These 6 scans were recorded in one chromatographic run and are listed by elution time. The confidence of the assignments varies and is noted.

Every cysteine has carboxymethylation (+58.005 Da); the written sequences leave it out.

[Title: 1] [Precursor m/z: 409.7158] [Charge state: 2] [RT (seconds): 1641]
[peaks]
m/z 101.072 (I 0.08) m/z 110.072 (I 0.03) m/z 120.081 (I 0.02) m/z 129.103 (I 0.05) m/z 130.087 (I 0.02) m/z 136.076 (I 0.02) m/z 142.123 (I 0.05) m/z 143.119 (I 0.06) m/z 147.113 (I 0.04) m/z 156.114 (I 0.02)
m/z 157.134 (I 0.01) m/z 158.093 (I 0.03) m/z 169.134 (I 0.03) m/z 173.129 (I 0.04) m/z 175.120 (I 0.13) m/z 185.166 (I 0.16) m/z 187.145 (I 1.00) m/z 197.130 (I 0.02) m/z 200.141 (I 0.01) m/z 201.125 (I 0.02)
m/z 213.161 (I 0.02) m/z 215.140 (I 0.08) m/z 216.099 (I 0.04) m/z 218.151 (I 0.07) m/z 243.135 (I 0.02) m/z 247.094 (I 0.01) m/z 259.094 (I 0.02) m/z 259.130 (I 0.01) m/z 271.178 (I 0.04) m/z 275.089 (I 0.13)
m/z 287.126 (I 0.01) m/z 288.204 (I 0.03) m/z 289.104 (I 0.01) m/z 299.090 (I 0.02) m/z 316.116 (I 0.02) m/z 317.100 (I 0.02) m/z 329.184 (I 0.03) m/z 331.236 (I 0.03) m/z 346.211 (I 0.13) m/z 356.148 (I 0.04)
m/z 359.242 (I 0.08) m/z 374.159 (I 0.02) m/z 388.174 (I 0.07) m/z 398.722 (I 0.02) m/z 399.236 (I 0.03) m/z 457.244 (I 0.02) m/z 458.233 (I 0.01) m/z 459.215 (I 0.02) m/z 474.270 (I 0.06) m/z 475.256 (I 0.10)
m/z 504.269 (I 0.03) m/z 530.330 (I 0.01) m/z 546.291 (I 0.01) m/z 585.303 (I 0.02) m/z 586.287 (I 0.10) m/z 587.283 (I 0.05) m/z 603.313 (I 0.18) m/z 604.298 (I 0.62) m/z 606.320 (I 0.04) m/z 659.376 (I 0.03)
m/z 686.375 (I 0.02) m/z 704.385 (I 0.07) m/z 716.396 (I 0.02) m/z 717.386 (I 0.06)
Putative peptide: LTEEQAK (probable)
Error: -1.3 ppm
Explained peaks: 101.072 [immonium Q], 129.103 [y1-H2O], 130.087 [y1-NH3], 147.113 [y1], 187.145 [a2], 197.130 [b2-H2O], 200.141 [y2-H2O], 201.125 [y2-NH3], 215.140 [b2], 218.151 [y2], 259.094 [int EE], 329.184 [y3-NH3], 346.211 [y3], 457.244 [y4-H2O], 475.256 [y4], 586.287 [y5-H2O], 604.298 [y5]

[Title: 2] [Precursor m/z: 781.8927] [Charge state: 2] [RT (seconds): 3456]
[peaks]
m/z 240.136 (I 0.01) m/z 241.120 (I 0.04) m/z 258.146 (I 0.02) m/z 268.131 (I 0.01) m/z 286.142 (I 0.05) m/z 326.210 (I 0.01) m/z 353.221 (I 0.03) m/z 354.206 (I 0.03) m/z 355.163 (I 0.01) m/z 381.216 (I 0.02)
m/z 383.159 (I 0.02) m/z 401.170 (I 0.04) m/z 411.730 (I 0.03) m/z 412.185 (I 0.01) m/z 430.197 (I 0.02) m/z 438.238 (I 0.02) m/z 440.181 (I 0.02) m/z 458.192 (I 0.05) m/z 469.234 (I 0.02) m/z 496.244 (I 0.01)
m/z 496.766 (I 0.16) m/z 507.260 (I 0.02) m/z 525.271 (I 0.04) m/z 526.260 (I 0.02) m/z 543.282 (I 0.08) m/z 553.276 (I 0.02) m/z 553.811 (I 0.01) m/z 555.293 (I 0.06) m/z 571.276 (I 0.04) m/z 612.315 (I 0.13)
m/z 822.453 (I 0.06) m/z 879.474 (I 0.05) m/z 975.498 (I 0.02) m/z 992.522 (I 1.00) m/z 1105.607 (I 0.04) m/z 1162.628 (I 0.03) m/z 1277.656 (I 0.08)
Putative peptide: not identified

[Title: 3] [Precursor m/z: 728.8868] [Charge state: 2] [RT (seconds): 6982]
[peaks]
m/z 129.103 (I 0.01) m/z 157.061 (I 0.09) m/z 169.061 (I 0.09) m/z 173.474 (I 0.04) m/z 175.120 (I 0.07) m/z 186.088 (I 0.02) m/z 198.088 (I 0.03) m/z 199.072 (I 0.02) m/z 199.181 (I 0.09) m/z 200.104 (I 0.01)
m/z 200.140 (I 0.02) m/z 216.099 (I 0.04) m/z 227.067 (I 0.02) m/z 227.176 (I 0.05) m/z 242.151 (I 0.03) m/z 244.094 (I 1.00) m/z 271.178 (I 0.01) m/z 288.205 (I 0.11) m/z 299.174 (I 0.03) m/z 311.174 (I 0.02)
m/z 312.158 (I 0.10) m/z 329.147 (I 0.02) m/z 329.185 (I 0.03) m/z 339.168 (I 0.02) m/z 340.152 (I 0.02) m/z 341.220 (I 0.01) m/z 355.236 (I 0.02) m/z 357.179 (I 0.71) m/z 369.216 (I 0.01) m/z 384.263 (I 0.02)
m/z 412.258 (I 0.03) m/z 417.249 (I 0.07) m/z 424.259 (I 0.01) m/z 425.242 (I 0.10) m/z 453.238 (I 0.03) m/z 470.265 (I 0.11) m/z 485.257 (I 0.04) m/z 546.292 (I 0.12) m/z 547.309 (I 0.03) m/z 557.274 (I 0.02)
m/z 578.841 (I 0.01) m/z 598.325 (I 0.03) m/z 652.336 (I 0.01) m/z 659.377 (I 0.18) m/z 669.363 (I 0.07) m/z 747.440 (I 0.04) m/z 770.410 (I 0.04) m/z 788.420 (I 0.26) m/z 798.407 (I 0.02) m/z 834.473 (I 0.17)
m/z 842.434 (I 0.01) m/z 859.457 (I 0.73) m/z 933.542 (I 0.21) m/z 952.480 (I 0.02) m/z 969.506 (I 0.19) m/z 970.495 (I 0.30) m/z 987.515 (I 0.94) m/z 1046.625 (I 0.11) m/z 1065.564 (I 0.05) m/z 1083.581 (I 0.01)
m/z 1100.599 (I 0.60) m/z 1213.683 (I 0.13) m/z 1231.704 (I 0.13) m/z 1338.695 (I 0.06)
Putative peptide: unidentified
Several fragments fit a peptide of similar m/z: LIGQIVSSITASLR, 2+, precursor 729.44. Ions: 175.120 [y1], 227.176 [b2], 288.205 [y2], 412.258 [b4], 747.440 [y7], 834.473 [y8], 933.542 [y9], 1046.625 [y10], 1231.704 [y12]

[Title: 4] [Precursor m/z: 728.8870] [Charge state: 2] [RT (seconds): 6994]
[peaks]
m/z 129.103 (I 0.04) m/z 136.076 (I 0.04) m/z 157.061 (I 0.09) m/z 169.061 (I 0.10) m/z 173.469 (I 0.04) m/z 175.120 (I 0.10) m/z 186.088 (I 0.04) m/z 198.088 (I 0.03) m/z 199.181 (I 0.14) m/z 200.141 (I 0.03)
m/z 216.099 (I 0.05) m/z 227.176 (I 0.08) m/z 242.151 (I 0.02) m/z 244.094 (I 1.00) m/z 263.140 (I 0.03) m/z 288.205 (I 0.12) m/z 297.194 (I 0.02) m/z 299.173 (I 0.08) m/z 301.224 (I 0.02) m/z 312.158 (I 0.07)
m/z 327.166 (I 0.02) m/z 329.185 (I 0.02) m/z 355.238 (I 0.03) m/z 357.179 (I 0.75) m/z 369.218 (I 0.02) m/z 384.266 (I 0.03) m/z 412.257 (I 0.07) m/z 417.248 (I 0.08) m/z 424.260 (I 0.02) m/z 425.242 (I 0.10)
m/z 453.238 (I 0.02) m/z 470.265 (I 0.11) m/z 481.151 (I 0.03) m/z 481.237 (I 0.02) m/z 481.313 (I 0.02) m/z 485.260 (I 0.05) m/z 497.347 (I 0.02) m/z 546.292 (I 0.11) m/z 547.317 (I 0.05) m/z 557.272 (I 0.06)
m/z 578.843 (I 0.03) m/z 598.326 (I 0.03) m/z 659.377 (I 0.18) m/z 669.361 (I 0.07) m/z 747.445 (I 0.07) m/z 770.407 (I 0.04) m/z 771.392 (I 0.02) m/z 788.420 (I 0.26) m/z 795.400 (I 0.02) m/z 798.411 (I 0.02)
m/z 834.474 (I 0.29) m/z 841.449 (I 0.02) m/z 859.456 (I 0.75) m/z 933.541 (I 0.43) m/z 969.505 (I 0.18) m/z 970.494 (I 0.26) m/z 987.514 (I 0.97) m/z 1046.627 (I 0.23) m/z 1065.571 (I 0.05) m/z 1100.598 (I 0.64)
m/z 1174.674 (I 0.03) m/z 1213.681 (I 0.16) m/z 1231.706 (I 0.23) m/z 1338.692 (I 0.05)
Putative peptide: LQDIQRRGGEER (unlikely); else DAGLLNQLQELDK (unlikely)
Another sequence also explains some of the peaks.
Explained peaks for the leading candidate: 175.120 [y1], 216.099 [int QD-CO], 242.151 [b2], 244.094 [int QD], 329.185 [a3], 357.179 [b3], 453.238 [b4-NH3], 470.265 [b4], 485.260 [y8-H2O²⁺], 598.326 [b5], 841.449 [y7-H2O], 859.456 [y7], 969.505 [y8-H2O], 970.494 [y8-NH3], 987.514 [y8], 1100.598 [y9]
Likely interfering peptide: LIGQIVSSITASLR, 2+, precursor 729.44. Ions: 227.176 [b2], 288.205 [y2], 412.257 [b4], 747.445 [y7], 834.474 [y8], 933.541 [y9], 1046.627 [y10], 1231.706 [y12]

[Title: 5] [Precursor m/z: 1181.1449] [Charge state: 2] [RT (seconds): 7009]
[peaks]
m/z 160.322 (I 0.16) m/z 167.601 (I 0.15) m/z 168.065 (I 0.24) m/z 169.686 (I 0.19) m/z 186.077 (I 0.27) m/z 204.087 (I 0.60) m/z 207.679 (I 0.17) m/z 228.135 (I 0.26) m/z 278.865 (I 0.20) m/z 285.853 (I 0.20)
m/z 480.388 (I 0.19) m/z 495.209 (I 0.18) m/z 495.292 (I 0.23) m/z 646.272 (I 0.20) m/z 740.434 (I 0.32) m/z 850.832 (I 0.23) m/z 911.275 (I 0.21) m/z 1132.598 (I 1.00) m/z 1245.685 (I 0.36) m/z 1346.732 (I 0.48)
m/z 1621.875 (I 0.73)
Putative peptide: VQATLQVFQTLPEENYLVLR (probable)
Error: +0.5 ppm
Explained peaks: 228.135 [b2], 495.292 [b5-H2O], 740.434 [b7], 1132.598 [y9], 1245.685 [y10], 1346.732 [y11], 1621.875 [y13]

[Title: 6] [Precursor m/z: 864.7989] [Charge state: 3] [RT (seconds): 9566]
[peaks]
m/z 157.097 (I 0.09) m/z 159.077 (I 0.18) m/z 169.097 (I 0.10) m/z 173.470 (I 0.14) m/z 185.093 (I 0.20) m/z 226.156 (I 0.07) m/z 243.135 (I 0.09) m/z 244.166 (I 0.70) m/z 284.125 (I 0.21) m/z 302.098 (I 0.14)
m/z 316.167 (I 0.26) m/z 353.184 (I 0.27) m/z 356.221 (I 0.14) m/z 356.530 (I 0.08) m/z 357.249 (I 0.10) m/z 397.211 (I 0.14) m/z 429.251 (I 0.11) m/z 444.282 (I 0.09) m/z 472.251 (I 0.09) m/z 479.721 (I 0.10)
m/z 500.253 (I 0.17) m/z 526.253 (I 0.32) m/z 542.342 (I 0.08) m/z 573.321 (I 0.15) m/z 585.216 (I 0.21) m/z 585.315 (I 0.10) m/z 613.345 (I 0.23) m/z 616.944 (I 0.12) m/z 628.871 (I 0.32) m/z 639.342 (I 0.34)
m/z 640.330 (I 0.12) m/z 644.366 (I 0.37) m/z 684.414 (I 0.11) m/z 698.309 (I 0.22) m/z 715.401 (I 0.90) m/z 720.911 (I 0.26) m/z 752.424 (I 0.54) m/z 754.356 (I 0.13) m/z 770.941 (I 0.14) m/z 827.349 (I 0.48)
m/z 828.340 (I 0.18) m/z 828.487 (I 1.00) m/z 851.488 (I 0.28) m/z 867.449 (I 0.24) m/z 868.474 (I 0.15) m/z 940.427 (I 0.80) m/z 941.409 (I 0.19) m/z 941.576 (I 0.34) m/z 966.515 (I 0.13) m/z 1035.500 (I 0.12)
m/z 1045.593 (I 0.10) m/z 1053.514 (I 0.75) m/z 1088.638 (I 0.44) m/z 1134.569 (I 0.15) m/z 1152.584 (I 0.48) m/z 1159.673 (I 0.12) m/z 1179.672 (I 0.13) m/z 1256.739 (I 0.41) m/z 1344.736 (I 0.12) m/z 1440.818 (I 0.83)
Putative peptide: not identified

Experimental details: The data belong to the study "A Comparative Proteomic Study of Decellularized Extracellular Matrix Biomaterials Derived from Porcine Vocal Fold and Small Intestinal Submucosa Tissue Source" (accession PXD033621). The sample is from Sus scrofa. Recorded for this sample: material: vocal fold; treatment: decellularized. Protein cleavage by trypsin. Instrument: Orbitrap Fusion.